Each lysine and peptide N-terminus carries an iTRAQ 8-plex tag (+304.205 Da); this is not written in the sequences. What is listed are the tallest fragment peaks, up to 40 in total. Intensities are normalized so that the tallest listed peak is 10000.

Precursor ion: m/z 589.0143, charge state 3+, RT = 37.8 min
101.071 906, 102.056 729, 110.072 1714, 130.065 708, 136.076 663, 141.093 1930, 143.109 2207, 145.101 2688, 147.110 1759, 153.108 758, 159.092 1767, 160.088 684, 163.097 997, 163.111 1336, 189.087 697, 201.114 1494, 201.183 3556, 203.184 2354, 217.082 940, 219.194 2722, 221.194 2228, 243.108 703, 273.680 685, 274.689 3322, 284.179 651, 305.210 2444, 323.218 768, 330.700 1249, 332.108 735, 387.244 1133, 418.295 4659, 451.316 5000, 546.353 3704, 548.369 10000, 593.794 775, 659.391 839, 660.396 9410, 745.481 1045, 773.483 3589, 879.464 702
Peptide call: IQNILSEDPK (firm)
Modified residues: only the fixed ones; Formula: C64[13C]14H133N19[15N]2O24; Calculated monoisotopic mass: 1764.0243 Da; Intensity explained: 58%; Bond coverage: 7 of 9; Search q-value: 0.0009; Measured neutral mass: 1764.021 Da; Order not fixed by the main ion series: S6-D8
Fragment matches:
101.071 906 Q immonium, 102.056 729 E immonium, 110.072 1714 unassigned, 130.065 708 unassigned, 136.076 663 unassigned, 141.093 1930 unassigned, 143.109 2207 unassigned, 145.101 2688 unassigned, 147.110 1759 unassigned, 153.108 758 unassigned, 159.092 1767 unassigned, 160.088 684 unassigned, 163.097 997 unassigned, 163.111 1336 unassigned, 189.087 697 int. SE-CO, 201.114 1494 unassigned, 201.183 3556 unassigned, 203.184 2354 unassigned, 217.082 940 int. SE, 219.194 2722 unassigned, 221.194 2228 unassigned, 243.108 703 int. QN, 273.680 685 unassigned, 274.689 3322 y2^2, 284.179 651 unassigned, 305.210 2444 tag ion, 323.218 768 unassigned, 330.700 1249 unassigned, 332.108 735 int. SED, 387.244 1133 unassigned, 418.295 4659 b1, 451.316 5000 y1, 546.353 3704 b2, 548.369 10000 y2, 593.794 775 unassigned, 659.391 839 unassigned, 660.396 9410 b3, 745.481 1045 a4, 773.483 3589 b4, 879.464 702 y5

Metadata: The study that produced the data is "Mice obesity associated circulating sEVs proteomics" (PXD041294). The sample: organism: Mus musculus; strain: C57BL/6; material: circulating small extracellular vesicles from blood; extract: ultracentrifugation-purified small extracellular vesicles, tryptic peptides; diet: control diet and high fat diet samples mixed (iTRAQ). The protease here was trypsin. The measurements were made on Q Exactive.